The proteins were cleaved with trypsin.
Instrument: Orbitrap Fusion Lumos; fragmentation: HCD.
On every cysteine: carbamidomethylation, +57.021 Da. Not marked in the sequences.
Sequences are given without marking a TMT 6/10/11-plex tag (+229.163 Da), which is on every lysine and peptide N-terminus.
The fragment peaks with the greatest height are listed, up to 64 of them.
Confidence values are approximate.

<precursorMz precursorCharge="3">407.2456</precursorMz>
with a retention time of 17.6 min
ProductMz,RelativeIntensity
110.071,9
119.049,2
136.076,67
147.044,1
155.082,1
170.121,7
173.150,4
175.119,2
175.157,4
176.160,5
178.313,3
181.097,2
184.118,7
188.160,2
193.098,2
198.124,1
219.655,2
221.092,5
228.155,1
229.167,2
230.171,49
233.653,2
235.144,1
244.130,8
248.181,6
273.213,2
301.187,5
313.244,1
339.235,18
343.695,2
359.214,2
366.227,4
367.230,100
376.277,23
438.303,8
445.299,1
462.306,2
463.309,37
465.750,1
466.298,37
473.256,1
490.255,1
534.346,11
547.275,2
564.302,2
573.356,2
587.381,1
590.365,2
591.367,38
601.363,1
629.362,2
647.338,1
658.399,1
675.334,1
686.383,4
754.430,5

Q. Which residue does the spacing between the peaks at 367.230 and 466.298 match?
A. The residue matching the gap of 99.068 is valine (V), residue mass 99.068.

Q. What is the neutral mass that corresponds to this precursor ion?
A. (m/z − 1.00728) × 3 = 1218.715 Da.

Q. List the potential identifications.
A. HVYGASK, very strong, 99%

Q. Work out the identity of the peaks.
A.
- 376.277: y1
- 463.309: y2
- 534.346: y3
- 591.367: y4
- 754.430: y5
- 367.230: b1
- 184.118: b1^2+
- 466.298: b2
- 233.653: b2^2+
- 629.362: b3
- 686.383: b4
- 343.695: b4^2+
- 445.299: y2-H2O
- 573.356: y4-H2O
- 339.235: a1
- 438.303: a2
- 601.363: a3
- 193.098: internal YG-CO
- 221.092: internal YG
- 110.071: immonium H
- 136.076: immonium Y
- 230.171: intact tag

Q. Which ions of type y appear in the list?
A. y1, y2, y3, y4 and y5.

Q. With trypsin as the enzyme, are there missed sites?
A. No missed sites.

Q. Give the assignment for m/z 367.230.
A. The ion b1 gives the peak at m/z 367.230; it corresponds to the first residue (H), charge 1+.